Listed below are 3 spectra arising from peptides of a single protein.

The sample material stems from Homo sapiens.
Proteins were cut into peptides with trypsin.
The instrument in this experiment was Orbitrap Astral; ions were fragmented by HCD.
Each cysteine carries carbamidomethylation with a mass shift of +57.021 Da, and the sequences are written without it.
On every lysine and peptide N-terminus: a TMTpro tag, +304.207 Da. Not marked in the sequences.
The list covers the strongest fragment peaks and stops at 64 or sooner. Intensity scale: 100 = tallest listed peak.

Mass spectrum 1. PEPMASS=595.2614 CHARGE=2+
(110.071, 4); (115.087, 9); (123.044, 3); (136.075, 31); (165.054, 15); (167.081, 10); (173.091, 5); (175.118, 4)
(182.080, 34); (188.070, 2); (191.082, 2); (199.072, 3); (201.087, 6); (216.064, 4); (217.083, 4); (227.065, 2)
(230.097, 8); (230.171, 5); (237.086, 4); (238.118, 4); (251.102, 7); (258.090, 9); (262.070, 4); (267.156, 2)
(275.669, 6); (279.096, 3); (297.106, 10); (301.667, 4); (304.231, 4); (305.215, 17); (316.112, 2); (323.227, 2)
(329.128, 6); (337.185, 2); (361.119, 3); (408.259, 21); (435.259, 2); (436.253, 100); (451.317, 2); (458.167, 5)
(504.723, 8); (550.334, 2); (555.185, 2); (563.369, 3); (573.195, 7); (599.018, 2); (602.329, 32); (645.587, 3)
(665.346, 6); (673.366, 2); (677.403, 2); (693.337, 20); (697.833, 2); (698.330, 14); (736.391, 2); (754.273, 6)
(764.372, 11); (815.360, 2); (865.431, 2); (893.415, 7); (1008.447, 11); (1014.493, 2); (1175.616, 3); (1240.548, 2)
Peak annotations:
182.080: y1 +Y
297.106: y2 +D
754.273: y6
436.253: b1 +M
693.337: b3 +PC
764.372: b4 +A
893.415: b5 +E
1008.447: b6 +D
279.096: y2-H2O
408.259: a1
665.346: a3
173.091: internal AE-CO
201.087: internal AE
230.097: internal PC-CO
258.090: internal PC
316.112: internal AED
329.128: internal PCA
361.119: internal CAE
458.167: internal PCAE
573.195: internal PCAED
136.075: imm Y
305.215: cleaved tag
Rank 1: MPCAEDY - 95%

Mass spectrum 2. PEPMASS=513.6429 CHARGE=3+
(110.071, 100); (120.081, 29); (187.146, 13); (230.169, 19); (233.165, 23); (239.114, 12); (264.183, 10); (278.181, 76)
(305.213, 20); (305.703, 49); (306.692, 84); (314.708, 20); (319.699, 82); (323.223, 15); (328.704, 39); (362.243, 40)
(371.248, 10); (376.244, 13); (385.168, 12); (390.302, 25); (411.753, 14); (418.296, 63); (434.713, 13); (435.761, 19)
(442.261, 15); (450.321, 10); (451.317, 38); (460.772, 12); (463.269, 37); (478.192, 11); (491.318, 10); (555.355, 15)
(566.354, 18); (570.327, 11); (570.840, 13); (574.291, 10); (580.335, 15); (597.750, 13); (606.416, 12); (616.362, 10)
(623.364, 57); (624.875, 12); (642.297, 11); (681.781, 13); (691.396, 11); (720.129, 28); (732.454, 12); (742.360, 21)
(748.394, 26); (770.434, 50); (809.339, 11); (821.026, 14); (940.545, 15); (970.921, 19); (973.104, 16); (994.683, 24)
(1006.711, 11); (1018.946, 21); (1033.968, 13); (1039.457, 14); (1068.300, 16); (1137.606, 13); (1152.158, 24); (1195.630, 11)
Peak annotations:
451.317: y1 +K
623.364: y3 +GD
770.434: y4 +F
442.261: y5++ +L
418.296: b1 +L
555.355: b2 +H
278.181: b2++
328.704: b3++ +T
319.699: b3-H2O++
376.244: b4-H2O++
390.302: a1
239.114: internal HT
110.071: imm H
120.081: imm F
305.213: cleaved tag
Rank 1: LHTLFGDK - 99%

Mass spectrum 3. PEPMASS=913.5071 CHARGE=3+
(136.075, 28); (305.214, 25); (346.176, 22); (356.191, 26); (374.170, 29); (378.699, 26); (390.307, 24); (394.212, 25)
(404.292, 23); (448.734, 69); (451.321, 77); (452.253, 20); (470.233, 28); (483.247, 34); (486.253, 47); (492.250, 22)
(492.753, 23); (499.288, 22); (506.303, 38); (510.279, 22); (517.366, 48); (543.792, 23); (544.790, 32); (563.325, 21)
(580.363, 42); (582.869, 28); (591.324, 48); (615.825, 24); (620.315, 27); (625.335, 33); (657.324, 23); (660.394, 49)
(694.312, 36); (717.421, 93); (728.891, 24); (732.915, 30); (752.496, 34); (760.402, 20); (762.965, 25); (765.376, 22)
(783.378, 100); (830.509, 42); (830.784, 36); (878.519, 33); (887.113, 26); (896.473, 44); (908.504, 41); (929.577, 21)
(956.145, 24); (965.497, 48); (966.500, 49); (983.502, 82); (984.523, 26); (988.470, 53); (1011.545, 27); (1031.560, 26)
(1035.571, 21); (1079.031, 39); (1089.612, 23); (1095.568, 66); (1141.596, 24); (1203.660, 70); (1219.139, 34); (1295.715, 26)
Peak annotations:
451.321: y1 +K
580.363: y2 +E
717.421: y3 +H
830.509: y4 +L
929.577: y5 +V
1089.612: y6 +C
878.519: y12++
620.315: b3 +AED
783.378: b4 +Y
896.473: b5 +L
983.502: b6 +S
765.376: b4-H2O
965.497: b6-H2O
356.191: internal LNQ
136.075: imm Y
305.214: cleaved tag
966.500: b6-H2O M+1
Rank 1: AEDYLSVVLNQLCVLHEK - 99%

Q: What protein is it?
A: Albumin (ALB, P02768).

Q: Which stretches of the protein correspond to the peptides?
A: LHTLFGDK (90-97), MPCAEDY (470-476), AEDYLSVVLNQLCVLHEK (473-490).

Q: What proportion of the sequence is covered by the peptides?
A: Coverage 5% (29/609 residues).